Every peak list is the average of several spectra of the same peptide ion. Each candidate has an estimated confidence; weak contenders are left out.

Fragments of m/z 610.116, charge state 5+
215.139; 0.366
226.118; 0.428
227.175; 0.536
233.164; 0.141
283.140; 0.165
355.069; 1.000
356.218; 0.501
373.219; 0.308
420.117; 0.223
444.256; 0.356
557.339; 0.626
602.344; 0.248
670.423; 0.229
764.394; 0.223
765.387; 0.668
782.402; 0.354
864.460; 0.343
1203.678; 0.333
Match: ILEVSGC[Carbamidomethyl]DPQTTELDGKPLADHLLAPTR (probable)
PTMs: carbamidomethylation on C7 | Monoisotopic mass: 3045.5441 Da | Cleavages seen: 7 of 27 | Protein match: Phosphoribosylformylglycinamidine cyclo-ligase (purM, P08178) | Taxon: Escherichia coli | Residues the ladder does not order: V4-K17, P18-H22, P26-R28
Identified fragments: 226.118 (internal PQ), 227.175 (b2), 356.218 (b3), 373.219 (y3), 420.117 (internal SGC[Carbamidomethyl]D), 444.256 (y4), 557.339 (y5), 602.344 (y11^2+), 670.423 (y6), 1203.678 (y11)

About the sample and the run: Sample organism: Escherichia coli. Peptides were fragmented with HCD.